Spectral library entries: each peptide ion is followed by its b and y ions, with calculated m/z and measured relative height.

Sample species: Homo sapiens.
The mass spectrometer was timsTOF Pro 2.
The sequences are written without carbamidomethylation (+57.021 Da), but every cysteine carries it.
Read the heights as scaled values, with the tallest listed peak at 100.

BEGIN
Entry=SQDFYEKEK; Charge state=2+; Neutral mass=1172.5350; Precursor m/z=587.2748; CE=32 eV
M/Z	abundance %	Ion
276.1554	15	y2+
331.1248	43	b3+
404.2504	56	y3+
478.1932	6	b4+
533.2930	24	y4+
641.2566	16	b5+
696.3563	53	y5+
770.2991	16	b6+
843.4247	63	y6+
958.4517	100	y7+
1027.4368	21	b8+
1086.5103	4	y8+
END

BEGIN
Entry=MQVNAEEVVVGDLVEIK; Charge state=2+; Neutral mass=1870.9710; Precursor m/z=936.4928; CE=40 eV
M/Z	abundance %	Ion
260.1064	99	b2+
260.1969	44	y2+
359.1747	15	b3+
389.2395	31	y3+
473.2177	29	b4+
488.3079	16	y4+
544.2548	12	b5+
601.3920	42	y5+
673.2974	26	b6+
716.4189	6	y6+
773.4404	100	y7+
802.3400	30	b7+
872.5088	38	y8+
901.4084	32	b8+
971.5771	51	y9+
1000.4768	27	b9+
1070.6456	31	y10+
1099.5452	19	b10+
1156.5667	7	b11+
1199.6882	7	y11+
1328.7308	38	y12+
1399.7679	15	y13+
1483.7461	14	b14+
1612.8793	6	y15+
END

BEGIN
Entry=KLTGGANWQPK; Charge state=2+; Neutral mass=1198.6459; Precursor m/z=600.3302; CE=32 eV
M/Z	abundance %	Ion
244.1656	27	y2+
343.2340	19	b3+
372.2242	16	y3+
457.2769	37	b5+
528.3140	21	b6+
642.3569	21	b7+
672.3464	37	y5+
743.3835	15	y6+
800.4050	15	y7+
828.4363	18	b8+
857.4265	39	y8+
956.4948	41	b9+
958.4741	100	y9+
1053.5476	16	b10+
1071.5582	30	y10+
END

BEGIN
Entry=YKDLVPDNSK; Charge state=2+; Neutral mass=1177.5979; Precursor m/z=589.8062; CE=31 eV
M/Z	abundance %	Ion
234.1448	11	y2+
292.1656	21	b2+
348.1877	17	y3+
407.1925	45	b3+
463.2147	10	y4+
520.2766	21	b4+
560.2675	88	y5+
619.3450	36	b5+
659.3359	6	y6+
716.3978	15	b6+
772.4199	30	y7+
831.4247	45	b7+
887.4469	100	y8+
945.4677	13	b8+
1015.5419	3	y9+
1032.4996	20	b9+
END

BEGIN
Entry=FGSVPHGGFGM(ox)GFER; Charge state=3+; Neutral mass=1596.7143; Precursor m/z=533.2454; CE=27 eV
M/Z	abundance %	Ion
508.2514	94	y4+
555.7429	69	y10++
604.2693	100	y11++
697.3195	65	y13++
725.8303	59	y14++
739.3522	48	b8+
886.4206	74	b9+
973.4196	45	y9+
END

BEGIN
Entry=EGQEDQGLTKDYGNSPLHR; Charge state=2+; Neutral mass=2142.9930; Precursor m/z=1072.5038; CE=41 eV
M/Z	abundance %	Ion
559.1995	53	b5+
687.2580	91	b6+
1058.5013	100	y9+
1186.5963	38	y10+
1201.5331	19	b11+
END

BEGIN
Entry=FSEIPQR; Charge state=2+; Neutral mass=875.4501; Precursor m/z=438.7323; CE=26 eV
M/Z	abundance %	Ion
235.1077	14	b2+
303.1775	5	y2+
364.1503	34	b3+
400.2303	45	y3+
477.2344	14	b4+
513.3143	31	y4+
642.3569	91	y5+
729.3890	100	y6+
END